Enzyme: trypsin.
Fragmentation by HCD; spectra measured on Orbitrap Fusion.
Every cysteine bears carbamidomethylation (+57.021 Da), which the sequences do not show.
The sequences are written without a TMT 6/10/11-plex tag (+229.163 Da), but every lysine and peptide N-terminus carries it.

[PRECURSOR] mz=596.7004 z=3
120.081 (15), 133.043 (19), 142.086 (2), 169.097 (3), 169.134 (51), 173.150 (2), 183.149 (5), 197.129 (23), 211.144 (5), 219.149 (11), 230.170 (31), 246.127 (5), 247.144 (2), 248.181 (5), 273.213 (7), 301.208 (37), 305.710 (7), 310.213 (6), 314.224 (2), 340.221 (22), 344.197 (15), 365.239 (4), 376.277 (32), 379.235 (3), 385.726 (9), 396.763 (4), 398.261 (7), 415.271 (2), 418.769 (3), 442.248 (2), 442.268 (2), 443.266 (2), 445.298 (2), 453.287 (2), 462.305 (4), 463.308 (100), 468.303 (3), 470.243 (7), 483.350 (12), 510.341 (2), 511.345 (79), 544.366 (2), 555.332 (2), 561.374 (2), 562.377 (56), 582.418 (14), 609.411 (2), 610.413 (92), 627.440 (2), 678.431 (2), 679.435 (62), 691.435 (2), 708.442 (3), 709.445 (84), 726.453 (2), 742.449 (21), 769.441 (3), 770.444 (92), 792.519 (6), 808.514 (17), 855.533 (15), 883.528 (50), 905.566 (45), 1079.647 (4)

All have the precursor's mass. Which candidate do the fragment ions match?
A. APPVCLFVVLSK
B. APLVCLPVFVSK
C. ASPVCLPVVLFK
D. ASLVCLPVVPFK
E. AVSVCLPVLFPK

B, that is, APLVCLPVFVSK. A count of matched b and y ions gives 4 for A, 14 for B, 2 for C, 2 for D and 2 for E.

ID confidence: firm, 99%
Interpreted peaks:
y2	463.308
b5	770.444
b4	610.413
y4	709.445
b3	511.345
y3	562.377
int(PV-CO)	169.134
b6	883.528
y6	905.566
b1	301.208
y1	376.277
cleaved tag	230.170
int(PV)	197.129
a5	742.449
C(cam) immonium	133.043
y5	808.514
int(PVF)	344.197
F immonium	120.081
a6	855.533
a4	582.418
a3	483.350
int(VF-CO)	219.149
b2	398.261
a1	273.213
int(PLVC)	470.243
int(PLV)	310.213
int(PL)	211.144
int(PL-CO)	183.149
b8	1079.647
int(VF)	247.144
y4-H2O	691.435
y3-H2O	544.366
y2-H2O	445.298
y6²⁺	453.287
int(PVFV)	443.266